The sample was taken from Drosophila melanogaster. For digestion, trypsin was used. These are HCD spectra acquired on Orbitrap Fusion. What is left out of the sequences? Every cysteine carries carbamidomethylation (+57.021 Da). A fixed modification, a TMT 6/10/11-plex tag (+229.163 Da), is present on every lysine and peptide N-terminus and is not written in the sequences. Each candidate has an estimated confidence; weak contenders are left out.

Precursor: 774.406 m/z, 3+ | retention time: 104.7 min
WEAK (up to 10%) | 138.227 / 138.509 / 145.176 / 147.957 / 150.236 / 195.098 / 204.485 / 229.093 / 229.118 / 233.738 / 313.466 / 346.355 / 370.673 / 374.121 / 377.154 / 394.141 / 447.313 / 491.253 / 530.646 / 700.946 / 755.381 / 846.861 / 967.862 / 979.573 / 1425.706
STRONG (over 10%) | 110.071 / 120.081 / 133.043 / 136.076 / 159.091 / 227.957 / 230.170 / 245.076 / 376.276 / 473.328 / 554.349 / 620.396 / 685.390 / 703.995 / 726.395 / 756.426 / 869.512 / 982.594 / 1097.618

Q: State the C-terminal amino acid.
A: Residue: lysine (K).

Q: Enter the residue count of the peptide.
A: Number of residues: 16.

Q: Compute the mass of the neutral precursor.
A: Evaluating 3 × (m/z − 1.00728) gives 2320.196 Da.

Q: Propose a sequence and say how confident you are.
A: PGGIMALLDEECWFPK (prob. 0.99)

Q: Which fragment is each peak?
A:
473.328	y2
159.091	W immonium
756.426	b6
120.081	F immonium
376.276	y1
230.170	cleaved tag
869.512	b7
554.349	b4
685.390	b5
620.396	y3
1097.618	b9
982.594	b8
133.043	C(cam) immonium
245.076	int. DE
229.118	int. LD
374.121	int. DEE

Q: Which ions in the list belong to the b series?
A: b4, b5, b6, b7, b8 and b9.

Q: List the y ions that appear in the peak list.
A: y1, y2 and y3.

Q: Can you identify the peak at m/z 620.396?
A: The ion observed at m/z 620.396 is y3. It represents the last 3 residues (FPK), charge 1+.